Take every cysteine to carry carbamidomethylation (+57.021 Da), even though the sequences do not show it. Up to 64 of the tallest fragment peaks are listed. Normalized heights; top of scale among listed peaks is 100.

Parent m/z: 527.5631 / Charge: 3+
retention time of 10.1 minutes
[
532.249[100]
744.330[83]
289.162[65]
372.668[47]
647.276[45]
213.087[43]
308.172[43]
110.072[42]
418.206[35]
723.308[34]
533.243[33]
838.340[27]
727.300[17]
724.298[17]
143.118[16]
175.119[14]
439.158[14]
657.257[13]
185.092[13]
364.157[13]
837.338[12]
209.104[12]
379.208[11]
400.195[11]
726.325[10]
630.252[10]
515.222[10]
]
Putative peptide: GIHADDNNPDNEGGR 99%
PTMs: none; From protein: 3-isopropylmalate dehydrogenase (leuB, A1AZ60); Species: Paracoccus denitrificans; Neutral mass: 1579.667 Da; Stretches of unproven order: G1-H3, D5-N7
Annotated peaks: imm. H (110.07) | a2+ (143.12) | y1+ (175.12) | int(PD-CO) (185.09) | int(HA) (209.10) | int(PD) (213.09) | y3+ (289.16) | b3+ (308.17) | y7-NH3++ (364.16) | y7++ (372.67) | b4+ (379.21) | y4-H2O+ (400.20) | y4+ (418.21) | int(HADD) (439.16) | y5-NH3+ (515.22) | y5+ (532.25) | y6-NH3+ (630.25) | y6+ (647.28) | b7+ (723.31) | y7-H2O+ (726.33) | y7-NH3+ (727.30) | y7+ (744.33)

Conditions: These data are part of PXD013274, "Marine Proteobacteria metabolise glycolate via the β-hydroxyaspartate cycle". Taxonomy: Paracoccus denitrificans PD1222. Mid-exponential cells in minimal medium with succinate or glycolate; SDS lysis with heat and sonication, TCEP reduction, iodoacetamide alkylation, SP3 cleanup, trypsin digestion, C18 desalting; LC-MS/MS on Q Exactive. Sample details: strain: PD1222; material: cells; time: mid-exponential phase; extract: SDS lysate, tryptic peptides (SP3). The proteins underwent trypsin digestion. What were the spectra measured on? Q Exactive.